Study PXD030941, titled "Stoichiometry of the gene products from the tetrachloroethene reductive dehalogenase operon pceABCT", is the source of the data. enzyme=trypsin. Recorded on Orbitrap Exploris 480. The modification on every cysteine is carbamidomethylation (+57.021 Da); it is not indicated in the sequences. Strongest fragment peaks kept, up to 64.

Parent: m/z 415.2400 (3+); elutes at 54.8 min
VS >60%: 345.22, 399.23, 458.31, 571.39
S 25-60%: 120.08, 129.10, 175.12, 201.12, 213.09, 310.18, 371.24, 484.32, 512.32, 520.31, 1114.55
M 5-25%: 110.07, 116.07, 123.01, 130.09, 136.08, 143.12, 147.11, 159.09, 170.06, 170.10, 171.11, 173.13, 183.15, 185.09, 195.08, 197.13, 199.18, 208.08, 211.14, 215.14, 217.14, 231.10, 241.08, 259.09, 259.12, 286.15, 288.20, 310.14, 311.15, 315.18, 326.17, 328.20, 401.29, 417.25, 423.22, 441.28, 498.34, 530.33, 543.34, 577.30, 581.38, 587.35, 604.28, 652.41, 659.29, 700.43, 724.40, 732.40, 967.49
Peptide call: REILPDPIYK 0.99
Precursor error: +0.8 ppm; Measured neutral mass: 1242.698 Da; Residues the ladder does not order: R1-E2, P5-D6, P7-I8
Marked peaks:
399.23 b3
129.10 y1-H2O
512.32 b4
520.31 y4
371.24 a3
484.32 a4
310.18 y2
147.11 y1
286.15 b2
136.08 immonium Y
732.40 y6
423.22 internal LPDP
130.09 y1-NH3
326.17 internal LPD
724.40 b6
310.14 internal PDP